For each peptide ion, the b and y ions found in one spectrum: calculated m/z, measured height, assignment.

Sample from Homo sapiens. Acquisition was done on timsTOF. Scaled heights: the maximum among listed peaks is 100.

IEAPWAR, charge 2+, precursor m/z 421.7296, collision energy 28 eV
243.134	36	b2
432.235	53	y3
529.288	100	y4
600.325	66	y5
729.368	84	y6

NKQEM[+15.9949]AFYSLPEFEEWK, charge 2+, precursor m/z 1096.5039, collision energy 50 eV
333.192	100	y2
371.204	45	b3
462.235	45	y3
718.319	40	b6
738.346	23	y5
865.387	15	b7
867.388	26	y6
964.441	59	y7
1028.451	12	b8
1077.525	28	y8
1164.557	5	y9
1228.567	21	b10
1327.620	26	y10
1474.689	16	y11

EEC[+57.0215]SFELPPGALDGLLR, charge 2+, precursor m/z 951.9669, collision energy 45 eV
458.309	48	y4
506.155	100	b4
782.266	38	b6
814.478	97	y8
895.350	72	b7
911.531	41	y9
1008.584	40	y10
1250.710	52	y12

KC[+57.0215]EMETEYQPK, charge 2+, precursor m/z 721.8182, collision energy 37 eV
244.166	91	y2
289.133	29	b2
535.287	74	y4
549.216	86	b4
664.330	64	y5
765.378	78	y6
779.306	72	b6
894.420	67	y7
908.349	45	b7
1025.461	100	y8
1071.412	72	b8
1199.471	53	b9
1314.534	48	y10

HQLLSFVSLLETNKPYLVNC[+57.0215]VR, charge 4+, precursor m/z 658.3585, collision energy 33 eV
510.768	100	y8 2+
647.329	37	y5
682.361	93	y11 2+
726.393	57	b6
746.882	69	y12 2+
760.413	49	y6
825.462	47	b7
903.483	94	y15 2+
912.494	60	b8
1020.530	59	y8
1025.578	77	b9
1026.551	84	y17 2+

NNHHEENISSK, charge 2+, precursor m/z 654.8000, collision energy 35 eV
321.177	41	y3
434.261	30	y4
503.211	71	b4
632.254	39	b5
677.346	54	y6
761.296	100	b6
806.389	46	y7
875.339	52	b7
988.423	54	b8
1162.487	50	b10